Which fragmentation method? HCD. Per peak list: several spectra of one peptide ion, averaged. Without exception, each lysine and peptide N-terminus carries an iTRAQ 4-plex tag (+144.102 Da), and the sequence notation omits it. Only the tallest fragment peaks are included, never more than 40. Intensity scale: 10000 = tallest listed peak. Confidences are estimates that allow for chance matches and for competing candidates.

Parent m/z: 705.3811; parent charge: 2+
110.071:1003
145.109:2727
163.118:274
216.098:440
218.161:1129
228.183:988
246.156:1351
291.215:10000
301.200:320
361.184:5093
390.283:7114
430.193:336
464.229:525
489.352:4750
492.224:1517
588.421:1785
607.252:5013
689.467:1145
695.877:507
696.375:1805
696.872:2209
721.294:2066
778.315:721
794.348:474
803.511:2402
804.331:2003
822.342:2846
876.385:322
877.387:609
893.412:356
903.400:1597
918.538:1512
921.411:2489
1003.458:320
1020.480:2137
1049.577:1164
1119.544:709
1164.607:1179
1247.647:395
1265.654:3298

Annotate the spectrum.
291.22: y(1) +K
390.28: y(2) +V
489.35: y(3) +V
588.42: y(4) +V
689.47: y(5) +T
803.51: y(6) +N
918.54: y(7) +D
1049.58: y(8) +M
1164.61: y(9) +D
246.16: b(1) +T
361.18: b(2) +D
492.22: b(3) +M
607.25: b(4) +D
721.29: b(5) +N
822.34: b(6) +T
921.41: b(7) +V
1020.48: b(8) +V
1119.54: b(9) +V
804.33: b(6)-H2O
903.40: b(7)-H2O
1003.46: b(8)-NH3
218.16: a(1)
464.23: a(3)
794.35: a(6)
893.41: a(7)
696.38: prec-H2O^2
696.87: prec-NH3^2
216.10: NT internal
430.19: DNTV internal
145.11: intact tag

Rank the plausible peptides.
{"TDMDNTVVVK": "99%"}